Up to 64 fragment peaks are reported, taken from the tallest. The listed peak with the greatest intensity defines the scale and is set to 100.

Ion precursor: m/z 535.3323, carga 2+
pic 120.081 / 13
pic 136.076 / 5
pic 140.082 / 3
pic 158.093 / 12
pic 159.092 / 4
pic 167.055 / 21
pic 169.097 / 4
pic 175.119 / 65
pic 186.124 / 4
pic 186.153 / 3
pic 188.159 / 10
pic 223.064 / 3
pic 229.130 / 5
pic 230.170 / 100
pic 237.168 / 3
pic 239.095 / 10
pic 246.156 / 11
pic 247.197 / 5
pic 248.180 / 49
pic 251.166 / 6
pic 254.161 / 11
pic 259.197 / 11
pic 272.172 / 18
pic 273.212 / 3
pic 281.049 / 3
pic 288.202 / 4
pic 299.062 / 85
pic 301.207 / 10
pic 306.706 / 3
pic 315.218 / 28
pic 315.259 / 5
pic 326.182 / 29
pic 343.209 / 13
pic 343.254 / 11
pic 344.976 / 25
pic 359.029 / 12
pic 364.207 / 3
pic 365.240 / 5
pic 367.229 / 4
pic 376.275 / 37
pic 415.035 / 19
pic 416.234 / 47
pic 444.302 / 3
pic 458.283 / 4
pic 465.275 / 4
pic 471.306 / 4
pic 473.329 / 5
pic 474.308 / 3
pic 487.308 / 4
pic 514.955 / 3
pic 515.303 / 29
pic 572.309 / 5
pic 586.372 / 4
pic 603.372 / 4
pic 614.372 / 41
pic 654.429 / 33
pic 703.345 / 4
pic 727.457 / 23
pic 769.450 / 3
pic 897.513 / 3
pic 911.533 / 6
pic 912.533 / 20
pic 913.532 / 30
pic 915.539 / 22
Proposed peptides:
1) (tmt)-ADVVLPAR	99%
Modifications: a TMT 6/10/11-plex tag on the N-terminus
Chemical formula: C45[13C]4H85N12[15N]O13
Monoisotopic mass: 1068.6494 Da
Bonds covered: 7 of 7
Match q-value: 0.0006
Species: Homo sapiens
Residues the ladder does not order: none
Fragment matches: 230.170: cleaved tag, 175.119: y_1, 416.234: b_2, 614.372: b_4, 654.429: y_6, 515.303: b_3, 326.182: y_3-17, 727.457: b_5, 343.209: y_3, 158.093: y_1-17, 246.156: y_2, 301.207: b_1, 229.130: y_2-17, 487.308: a_3, 586.372: a_4, 273.212: a_1, 769.450: y_7

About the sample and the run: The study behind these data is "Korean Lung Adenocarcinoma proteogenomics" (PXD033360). Organism(s): Homo sapiens. Protease: trypsin. Mass spectrometer: Q Exactive. Fragmentation method: HCD.